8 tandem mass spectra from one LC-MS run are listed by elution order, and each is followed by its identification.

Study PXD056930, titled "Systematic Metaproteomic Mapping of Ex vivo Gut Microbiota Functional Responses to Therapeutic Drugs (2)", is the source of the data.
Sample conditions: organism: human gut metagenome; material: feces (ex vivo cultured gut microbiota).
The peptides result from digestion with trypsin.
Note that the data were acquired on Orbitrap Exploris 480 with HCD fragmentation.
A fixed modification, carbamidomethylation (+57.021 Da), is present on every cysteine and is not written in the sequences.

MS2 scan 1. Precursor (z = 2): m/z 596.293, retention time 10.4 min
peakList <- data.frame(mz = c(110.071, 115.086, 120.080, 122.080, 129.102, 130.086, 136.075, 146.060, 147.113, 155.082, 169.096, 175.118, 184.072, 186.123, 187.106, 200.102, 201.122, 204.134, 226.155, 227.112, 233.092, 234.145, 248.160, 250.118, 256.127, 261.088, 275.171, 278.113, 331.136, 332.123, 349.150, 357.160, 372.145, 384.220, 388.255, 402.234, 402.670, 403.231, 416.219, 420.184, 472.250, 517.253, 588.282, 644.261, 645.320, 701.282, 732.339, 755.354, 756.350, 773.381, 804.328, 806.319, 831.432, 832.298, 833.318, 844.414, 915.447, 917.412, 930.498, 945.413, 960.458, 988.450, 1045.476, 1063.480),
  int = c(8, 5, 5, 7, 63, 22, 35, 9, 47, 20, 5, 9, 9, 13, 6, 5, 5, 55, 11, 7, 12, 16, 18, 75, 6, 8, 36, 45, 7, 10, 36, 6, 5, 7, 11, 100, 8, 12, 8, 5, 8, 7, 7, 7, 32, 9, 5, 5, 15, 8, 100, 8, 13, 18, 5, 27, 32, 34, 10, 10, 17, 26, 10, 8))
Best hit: SRVEGCDIAGK
Est. probability: 99%
Chemical formula: C47H82N16O18S | Monoisotopic mass: 1190.5714 Da | Measured neutral mass: 1190.571 Da | Order not shown by the fragments: S1-E4, G5-D7
Explained peaks:
* 129.102 = y1-H2O
* 130.086 = y1-NH3
* 147.113 = y1
* 186.123 = y2-H2O
* 187.106 = y2-NH3
* 204.134 = y2
* 227.112 = b2-NH3
* 275.171 = y3
* 388.255 = y4
* 402.670 = b7^2+
* 472.250 = b4
* 804.328 = b7
* 917.412 = b8
* 960.458 = a9
* 988.450 = b9
* 1045.476 = b10

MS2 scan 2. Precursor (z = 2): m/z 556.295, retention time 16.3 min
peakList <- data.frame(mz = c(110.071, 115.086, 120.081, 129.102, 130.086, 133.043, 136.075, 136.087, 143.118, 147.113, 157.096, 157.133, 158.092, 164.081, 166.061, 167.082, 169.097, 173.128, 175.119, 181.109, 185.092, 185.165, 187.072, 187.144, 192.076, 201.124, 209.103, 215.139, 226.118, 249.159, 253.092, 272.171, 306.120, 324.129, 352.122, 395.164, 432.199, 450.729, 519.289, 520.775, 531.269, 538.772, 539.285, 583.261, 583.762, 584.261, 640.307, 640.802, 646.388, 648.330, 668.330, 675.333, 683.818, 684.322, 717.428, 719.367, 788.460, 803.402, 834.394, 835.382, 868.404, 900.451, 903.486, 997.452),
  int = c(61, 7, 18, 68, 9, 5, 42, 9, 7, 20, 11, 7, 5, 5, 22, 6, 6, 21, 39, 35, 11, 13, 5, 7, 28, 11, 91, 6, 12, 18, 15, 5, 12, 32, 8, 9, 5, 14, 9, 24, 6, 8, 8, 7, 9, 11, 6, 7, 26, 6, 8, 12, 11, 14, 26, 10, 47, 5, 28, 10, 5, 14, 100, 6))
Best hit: AHDAAGLSTIR
Est. probability: 99%
Chemical formula: C46H78N16O16 | Monoisotopic mass: 1110.5782 Da | Measured neutral mass: 1110.575 Da | Order not shown by the fragments: G6-I10
Explained peaks:
* 110.071 = immonium H
* 158.092 = y1-NH3
* 173.128 = LS-CO internal
* 175.119 = y1
* 181.109 = a2
* 187.072 = DA internal
* 187.144 = TI-CO internal
* 201.124 = LS internal
* 209.103 = b2
* 215.139 = TI internal
* 253.092 = HD internal
* 306.120 = b3-H2O
* 324.129 = b3
* 395.164 = b4
* 520.775 = y10^2+
* 646.388 = y6
* 717.428 = y7
* 788.460 = y8
* 903.486 = y9

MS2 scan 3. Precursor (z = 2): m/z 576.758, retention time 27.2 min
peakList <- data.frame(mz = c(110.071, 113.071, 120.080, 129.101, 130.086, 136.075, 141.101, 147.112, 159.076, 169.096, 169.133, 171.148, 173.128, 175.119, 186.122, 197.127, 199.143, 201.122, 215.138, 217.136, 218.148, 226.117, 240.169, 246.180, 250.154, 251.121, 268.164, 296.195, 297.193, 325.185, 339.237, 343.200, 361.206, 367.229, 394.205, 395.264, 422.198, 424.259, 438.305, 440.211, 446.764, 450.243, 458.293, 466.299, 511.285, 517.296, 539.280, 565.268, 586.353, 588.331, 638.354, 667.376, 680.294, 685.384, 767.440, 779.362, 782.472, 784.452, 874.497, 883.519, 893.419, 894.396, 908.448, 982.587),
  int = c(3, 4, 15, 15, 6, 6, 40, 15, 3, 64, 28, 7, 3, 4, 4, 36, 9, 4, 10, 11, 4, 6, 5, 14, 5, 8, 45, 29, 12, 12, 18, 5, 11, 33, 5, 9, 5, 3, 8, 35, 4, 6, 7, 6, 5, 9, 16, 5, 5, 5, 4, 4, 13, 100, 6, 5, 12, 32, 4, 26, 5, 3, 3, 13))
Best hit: AGMNVDDFAGR
Est. probability: 90%
Chemical formula: C47H73N15O17S | Monoisotopic mass: 1151.5030 Da | Measured neutral mass: 1151.501 Da | Order not shown by the fragments: A1-N4, F8-G10
Explained peaks:
* 120.080 = immonium F
* 175.119 = y1
* 450.243 = y4
* 565.268 = y5
* 680.294 = y6
* 779.362 = y7
Apparently also in the isolation window: APVVVPAGVDVK (2+, m/z 575.84): y1 147.112, b2 169.096, y2 246.180, b3 268.164, y3 361.206, b4 367.229, b5 466.299, y5 517.296, y6 588.331, y7 685.384, y8 784.452, y9 883.519, y10 982.587

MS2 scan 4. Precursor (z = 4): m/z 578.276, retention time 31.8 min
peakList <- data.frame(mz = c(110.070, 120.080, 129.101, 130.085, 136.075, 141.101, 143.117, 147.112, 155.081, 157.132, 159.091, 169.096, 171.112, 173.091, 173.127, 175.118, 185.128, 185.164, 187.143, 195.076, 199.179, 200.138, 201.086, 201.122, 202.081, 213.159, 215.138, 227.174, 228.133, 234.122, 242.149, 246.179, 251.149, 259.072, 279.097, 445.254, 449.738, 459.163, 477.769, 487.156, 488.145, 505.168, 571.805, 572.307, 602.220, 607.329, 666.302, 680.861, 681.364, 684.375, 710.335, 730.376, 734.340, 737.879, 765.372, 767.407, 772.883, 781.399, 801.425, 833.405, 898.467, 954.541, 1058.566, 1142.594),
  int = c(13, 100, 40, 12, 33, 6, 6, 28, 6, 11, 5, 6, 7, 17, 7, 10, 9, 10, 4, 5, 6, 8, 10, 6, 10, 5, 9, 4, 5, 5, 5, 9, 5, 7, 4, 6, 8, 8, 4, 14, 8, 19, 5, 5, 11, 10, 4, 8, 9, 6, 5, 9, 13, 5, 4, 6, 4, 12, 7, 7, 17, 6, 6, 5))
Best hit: QM(ox)GGDPFSNFASTHDKNTLVK
Est. probability: 99%
Chemical formula: C99H152N28O34S | Monoisotopic mass: 2309.0746 Da | Measured neutral mass: 2309.075 Da | Order not shown by the fragments: Q1-D5, S12-T13, H14-L19
Explained peaks:
* 110.070 = immonium H
* 120.080 = immonium F
* 129.101 = y1-H2O
* 130.085 = y1-NH3
* 147.112 = y1
* 185.164 = LV-CO internal
* 187.143 = TL-CO internal
* 202.081 = SN internal
* 213.159 = LV internal
* 215.138 = TL internal
* 246.179 = y2
* 259.072 = b2-NH3
* 477.769 = y8^2+
* 487.156 = b5-H2O
* 488.145 = b5-NH3
* 505.168 = b5
* 571.805 = y10^2+
* 572.307 = y10^2+ isotope
* 602.220 = b6
* 607.329 = y11^2+
* 680.861 = y12^2+
* 681.364 = y12^2+ isotope
* 737.879 = y13^2+
* 772.883 = y14-NH3^2+
* 781.399 = y14^2+
* 954.541 = y8
* 1142.594 = y10

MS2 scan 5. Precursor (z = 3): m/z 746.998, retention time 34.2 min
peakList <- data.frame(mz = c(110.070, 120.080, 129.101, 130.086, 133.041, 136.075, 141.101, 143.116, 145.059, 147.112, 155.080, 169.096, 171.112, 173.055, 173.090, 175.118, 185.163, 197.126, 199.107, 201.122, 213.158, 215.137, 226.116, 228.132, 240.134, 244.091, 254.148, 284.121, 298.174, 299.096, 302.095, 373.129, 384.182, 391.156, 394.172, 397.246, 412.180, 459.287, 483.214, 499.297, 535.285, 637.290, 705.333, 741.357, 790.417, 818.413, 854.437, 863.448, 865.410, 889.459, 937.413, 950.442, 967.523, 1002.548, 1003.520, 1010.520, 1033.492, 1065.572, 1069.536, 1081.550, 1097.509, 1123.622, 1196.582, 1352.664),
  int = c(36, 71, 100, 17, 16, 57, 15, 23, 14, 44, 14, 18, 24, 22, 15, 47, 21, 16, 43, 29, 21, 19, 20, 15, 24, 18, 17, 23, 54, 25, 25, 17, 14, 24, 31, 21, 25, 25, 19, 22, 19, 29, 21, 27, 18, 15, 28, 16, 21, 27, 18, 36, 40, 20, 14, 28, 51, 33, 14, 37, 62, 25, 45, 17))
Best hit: DGEALYM(ox)HCLPADISGVSCK
Est. probability: 90%
Chemical formula: C93H147N25O33S3 | Monoisotopic mass: 2237.9755 Da | Measured neutral mass: 2237.972 Da | Order not shown by the fragments: D1-G2, L5-L10, P11-A12, D13-I14, S15-V17, S18-C19
Explained peaks:
* 110.070 = immonium H
* 129.101 = y1-H2O
* 130.086 = y1-NH3
* 133.041 = immonium C(cam)
* 136.075 = immonium Y
* 145.059 = a2
* 147.112 = y1
* 173.055 = b2
* 284.121 = PAD internal
* 302.095 = b3
* 373.129 = b4
* 394.172 = y3
* 637.290 = y6
* 865.410 = y8
* 1033.492 = y10

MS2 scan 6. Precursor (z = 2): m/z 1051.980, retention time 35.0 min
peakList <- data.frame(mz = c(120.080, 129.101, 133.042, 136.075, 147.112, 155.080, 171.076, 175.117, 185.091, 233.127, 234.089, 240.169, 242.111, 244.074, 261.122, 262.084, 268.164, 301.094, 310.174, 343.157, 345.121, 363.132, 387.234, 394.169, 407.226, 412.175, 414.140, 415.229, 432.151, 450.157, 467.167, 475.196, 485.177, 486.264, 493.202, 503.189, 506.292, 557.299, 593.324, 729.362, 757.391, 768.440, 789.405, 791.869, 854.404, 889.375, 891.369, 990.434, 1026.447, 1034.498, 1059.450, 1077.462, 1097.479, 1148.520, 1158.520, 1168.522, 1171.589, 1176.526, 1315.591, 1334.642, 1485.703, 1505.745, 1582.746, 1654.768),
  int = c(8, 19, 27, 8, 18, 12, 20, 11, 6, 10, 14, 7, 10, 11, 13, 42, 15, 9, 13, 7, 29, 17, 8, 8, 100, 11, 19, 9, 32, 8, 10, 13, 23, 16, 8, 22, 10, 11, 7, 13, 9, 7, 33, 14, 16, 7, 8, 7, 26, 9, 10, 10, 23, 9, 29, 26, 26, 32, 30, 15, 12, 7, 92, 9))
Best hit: CTTSAPGLFAAGDCTSVPYK
Est. probability: 99%
Chemical formula: C90H139N23O31S2 | Monoisotopic mass: 2101.9449 Da | Measured neutral mass: 2101.945 Da | Order not shown by the fragments: C1-T2, G7-L8, G12-D13, C14-T15
Explained peaks:
* 120.080 = immonium F
* 129.101 = y1-H2O
* 133.042 = a1
* 136.075 = immonium Y
* 147.112 = y1
* 155.080 = PG internal
* 233.127 = PY-CO internal
* 234.089 = a2
* 244.074 = b2-H2O
* 261.122 = PY internal
* 262.084 = b2
* 268.164 = PGL internal
* 310.174 = y2
* 345.121 = b3-H2O
* 363.132 = b3
* 407.226 = y3
* 415.229 = PGLF internal
* 432.151 = b4-H2O
* 450.157 = b4
* 486.264 = PGLFA internal
* 503.189 = b5-H2O
* 506.292 = y4
* 593.324 = y5
* 791.869 = y15^2+
* 854.404 = y7
* 1026.447 = y9
* 1097.479 = y10
* 1168.522 = y11
* 1315.591 = y12
* 1485.703 = y14
* 1582.746 = y15

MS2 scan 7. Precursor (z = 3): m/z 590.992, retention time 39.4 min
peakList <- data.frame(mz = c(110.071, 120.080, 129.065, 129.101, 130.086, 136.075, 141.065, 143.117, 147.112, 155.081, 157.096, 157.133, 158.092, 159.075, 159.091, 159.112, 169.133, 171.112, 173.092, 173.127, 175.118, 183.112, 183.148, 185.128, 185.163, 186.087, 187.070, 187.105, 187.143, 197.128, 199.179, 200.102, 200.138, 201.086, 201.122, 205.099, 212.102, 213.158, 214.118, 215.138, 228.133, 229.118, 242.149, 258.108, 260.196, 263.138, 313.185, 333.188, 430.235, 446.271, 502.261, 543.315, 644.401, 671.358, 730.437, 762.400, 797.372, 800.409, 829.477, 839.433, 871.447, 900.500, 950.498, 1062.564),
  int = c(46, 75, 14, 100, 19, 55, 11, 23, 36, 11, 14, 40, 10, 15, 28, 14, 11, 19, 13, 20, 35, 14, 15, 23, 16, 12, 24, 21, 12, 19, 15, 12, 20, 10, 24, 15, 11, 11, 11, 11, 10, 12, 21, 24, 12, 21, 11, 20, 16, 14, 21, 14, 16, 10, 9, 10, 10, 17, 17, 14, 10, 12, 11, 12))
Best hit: KEATIQEAAGQAEAILK
Est. probability: 90%
Chemical formula: C76H131N21O27 | Monoisotopic mass: 1769.9523 Da | Measured neutral mass: 1769.954 Da | Order not shown by the fragments: K1-T4, Q6-E7, G10-Q11, A12-A14
Explained peaks:
* 129.101 = y1-H2O
* 130.086 = y1-NH3
* 147.112 = y1
* 187.143 = y3^2+
* 260.196 = y2
* 430.235 = b4
* 543.315 = b5
* 644.401 = y6
* 800.409 = b7
* 829.477 = y8
* 871.447 = b8
* 900.500 = y9

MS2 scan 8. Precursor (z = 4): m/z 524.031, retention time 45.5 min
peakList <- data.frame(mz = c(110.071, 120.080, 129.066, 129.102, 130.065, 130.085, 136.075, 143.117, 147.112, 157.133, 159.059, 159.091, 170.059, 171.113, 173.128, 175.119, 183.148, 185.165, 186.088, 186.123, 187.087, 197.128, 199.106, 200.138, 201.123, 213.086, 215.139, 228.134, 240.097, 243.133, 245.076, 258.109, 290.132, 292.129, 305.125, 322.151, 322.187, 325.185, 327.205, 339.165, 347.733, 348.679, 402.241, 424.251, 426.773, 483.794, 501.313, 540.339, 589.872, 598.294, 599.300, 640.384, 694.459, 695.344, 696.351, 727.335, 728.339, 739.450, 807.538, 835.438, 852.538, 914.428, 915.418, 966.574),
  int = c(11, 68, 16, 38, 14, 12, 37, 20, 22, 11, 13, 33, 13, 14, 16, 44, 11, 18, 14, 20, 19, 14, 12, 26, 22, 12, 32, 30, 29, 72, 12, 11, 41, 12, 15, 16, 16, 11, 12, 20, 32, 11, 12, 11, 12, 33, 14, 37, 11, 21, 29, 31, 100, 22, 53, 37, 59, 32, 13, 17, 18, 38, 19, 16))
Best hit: EQVEDEANVLNIVSHLRK
Est. probability: 90%
Chemical formula: C89H149N27O31 | Monoisotopic mass: 2092.0913 Da | Measured neutral mass: 2092.095 Da | Order not shown by the fragments: E1-Q2, V3-N8, S14-R17
Explained peaks:
* 110.071 = immonium H
* 129.102 = y1-H2O
* 130.085 = y1-NH3
* 147.112 = y1
* 200.138 = y3-NH3^2+
* 240.097 = b2-H2O
* 258.109 = b2
* 339.165 = b3-H2O
* 426.773 = y7^2+
* 483.794 = y8^2+
* 540.339 = y9^2+
* 589.872 = y10^2+
* 640.384 = y5
* 739.450 = y6
* 852.538 = y7
* 966.574 = y8